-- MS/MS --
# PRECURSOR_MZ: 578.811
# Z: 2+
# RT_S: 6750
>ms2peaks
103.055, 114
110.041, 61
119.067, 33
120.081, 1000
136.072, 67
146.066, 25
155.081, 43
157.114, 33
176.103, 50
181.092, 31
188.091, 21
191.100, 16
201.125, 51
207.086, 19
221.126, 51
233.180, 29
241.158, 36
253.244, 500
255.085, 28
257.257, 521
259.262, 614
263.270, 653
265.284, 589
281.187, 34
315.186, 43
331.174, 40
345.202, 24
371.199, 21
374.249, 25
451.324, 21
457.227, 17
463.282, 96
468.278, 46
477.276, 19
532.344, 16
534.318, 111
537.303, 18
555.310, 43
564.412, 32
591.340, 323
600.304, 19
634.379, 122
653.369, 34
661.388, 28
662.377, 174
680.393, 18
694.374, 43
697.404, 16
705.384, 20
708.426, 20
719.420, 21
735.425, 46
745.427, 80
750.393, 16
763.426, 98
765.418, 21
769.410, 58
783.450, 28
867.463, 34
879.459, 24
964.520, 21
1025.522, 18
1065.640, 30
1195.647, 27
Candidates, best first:
1) (tmtpro)-SAAGATFDL (98%)
PTMs: a TMTpro tag on the N-terminus
Formula: C45[13C]7H82N10[15N]2O17
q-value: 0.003
Neutral mass: 1155.607 Da
Cleavage: one end was not made by the enzyme
Matched peaks: [(120.081, "F immonium"), (463.282, "b2"), (534.318, "b3"), (591.340, "b4"), (634.379, "a5"), (662.377, "b5"), (735.425, "a6"), (763.426, "b6"), (1025.522, "b8")]

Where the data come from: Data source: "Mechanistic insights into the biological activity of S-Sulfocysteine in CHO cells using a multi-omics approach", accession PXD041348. Sampled organism(s): Cricetulus griseus. Sample conditions: run type: fraction series; strain: CHO-K1 GS; material: cells; extract: tryptic peptides, high pH reversed-phase fraction; fraction: fraction 2. The enzyme used for digestion was trypsin. Acquisition was done on timsTOF Pro.